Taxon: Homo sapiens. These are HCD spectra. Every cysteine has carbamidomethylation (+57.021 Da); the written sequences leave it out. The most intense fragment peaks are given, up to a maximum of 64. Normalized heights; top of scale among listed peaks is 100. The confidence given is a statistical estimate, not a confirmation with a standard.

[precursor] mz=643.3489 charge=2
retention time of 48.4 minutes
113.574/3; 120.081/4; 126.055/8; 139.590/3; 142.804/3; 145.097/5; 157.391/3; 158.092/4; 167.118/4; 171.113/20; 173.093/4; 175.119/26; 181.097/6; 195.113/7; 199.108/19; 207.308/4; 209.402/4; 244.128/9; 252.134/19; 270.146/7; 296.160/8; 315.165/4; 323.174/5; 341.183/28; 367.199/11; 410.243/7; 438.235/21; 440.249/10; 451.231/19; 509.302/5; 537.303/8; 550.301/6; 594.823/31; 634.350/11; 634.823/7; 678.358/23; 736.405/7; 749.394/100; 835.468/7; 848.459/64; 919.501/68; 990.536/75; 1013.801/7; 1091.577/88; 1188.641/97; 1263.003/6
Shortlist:
1. PPTAAVAQVFER (secure)
Mods: none
Chemical formula: C58H92N16O17
Monoisotopic mass: 1284.6826 Da
Observed mass: 1284.683 Da
Order not fixed by the main ion series: F10-E11
Explained peaks: 120.081: F immonium; 145.097: TA-CO internal; 158.092: y1-NH3; 167.118: a2; 171.113: AV internal; 173.093: TA internal; 175.119: y1; 181.097: PT-H2O internal; 195.113: b2; 199.108: PT internal; 244.128: TAA internal; 252.134: PTA-H2O internal; 270.146: PTA internal; 296.160: b3; 341.183: PTAA internal; 367.199: b4; 410.243: a5; 438.235: b5; 440.249: PTAAV internal; 451.231: y3; 537.303: b6; 550.301: y4; 594.823: y11²⁺; 634.350: prec-H2O²⁺; 678.358: y5; 736.405: b8; 749.394: y6; 835.468: b9; 848.459: y7; 919.501: y8; 990.536: y9; 1091.577: y10; 1188.641: y11